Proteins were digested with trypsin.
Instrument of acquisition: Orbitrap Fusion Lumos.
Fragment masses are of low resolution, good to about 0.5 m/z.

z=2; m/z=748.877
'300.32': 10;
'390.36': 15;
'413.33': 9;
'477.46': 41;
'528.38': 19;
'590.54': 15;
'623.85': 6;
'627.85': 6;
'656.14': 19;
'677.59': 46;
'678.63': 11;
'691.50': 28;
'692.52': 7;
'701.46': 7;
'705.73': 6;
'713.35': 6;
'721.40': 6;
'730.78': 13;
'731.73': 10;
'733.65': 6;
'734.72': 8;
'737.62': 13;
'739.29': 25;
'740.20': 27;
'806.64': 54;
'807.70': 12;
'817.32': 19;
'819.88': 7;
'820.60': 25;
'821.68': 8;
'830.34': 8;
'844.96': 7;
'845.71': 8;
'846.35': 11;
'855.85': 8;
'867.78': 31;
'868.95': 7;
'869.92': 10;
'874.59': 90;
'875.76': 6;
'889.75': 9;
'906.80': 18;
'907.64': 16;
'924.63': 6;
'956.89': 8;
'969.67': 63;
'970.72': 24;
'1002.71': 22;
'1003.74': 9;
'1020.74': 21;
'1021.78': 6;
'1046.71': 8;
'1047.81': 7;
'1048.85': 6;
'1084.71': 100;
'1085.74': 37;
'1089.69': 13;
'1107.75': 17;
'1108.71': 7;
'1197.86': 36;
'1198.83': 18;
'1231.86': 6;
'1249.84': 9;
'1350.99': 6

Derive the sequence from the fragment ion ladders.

The precursor's neutral mass is 1495.739 Da, given m/z 748.877 and charge 2+.

y ladder, starting at 19.018 for water plus a proton, read from the C-terminus:
y(n) 390.36: +371.34 = a stretch that the mass alone does not identify
y(n) 477.46: +87.10 = S
y(n) 590.54: +113.08 = L/I
y(n) 677.59: +87.05 = S
y(n) 806.64: +129.05 = E
y(n) 969.67: +163.03 = Y
y(n) 1084.71: +115.04 = D
y(n) 1197.86: +113.15 = L/I
From the end of the y ladder to the whole peptide (MH+): 298.89 = a gap that may be L/I + W (this step gives no order)

The b series goes from the N-terminus, and its starting value is a proton (1.007):
b(n) 300.32: +299.31 = a gap that may be L/I + W (this step gives no order)
b(n) 413.33: +113.01 = L/I
b(n) 528.38: +115.05 = D
b(n) 691.50: +163.12 = Y
b(n) 820.60: +129.10 = E
b(n) 907.64: +87.04 = S
b(n) 1020.74: +113.10 = L/I
b(n) 1107.75: +87.01 = S
b(n) 1249.84: +142.09 = a mass that would fit A + A
b(n) 1350.99: +101.15 = T
Delta (MH+ - H2O - last b): 127.75 = K/Q

These singly charged ions give only part of the sequence: <gap 299.31>LDYESLS<gap 142.09>T(K/Q). Read L as L or I.

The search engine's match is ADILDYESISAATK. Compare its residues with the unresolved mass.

- ADI: calculated 299.148, observed 299.31
- AA: calculated 142.074, observed 142.09
Peptide mass: 1495.741 Da (calculated).

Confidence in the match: 0.99
Ion assignments: {"300.32": "b3", "390.36": "y4", "413.33": "b4", "477.46": "y5", "528.38": "b5", "590.54": "y6", "656.14": "y12^2", "677.59": "y7", "678.63": "y7 isotope", "691.50": "b6", "692.52": "b6 isotope", "740.20": "precursor-H2O^2", "806.64": "y8", "807.70": "y8 isotope", "820.60": "b7", "821.68": "b7 isotope", "907.64": "b8", "969.67": "y9", "970.72": "y9 isotope", "1002.71": "b9-H2O", "1003.74": "b9-H2O isotope", "1020.74": "b9", "1021.78": "b9 isotope", "1084.71": "y10", "1085.74": "y10 isotope", "1089.69": "b10-H2O", "1107.75": "b10", "1108.71": "b10 isotope", "1197.86": "y11", "1198.83": "y11 isotope", "1231.86": "b12-H2O", "1249.84": "b12", "1350.99": "b13"}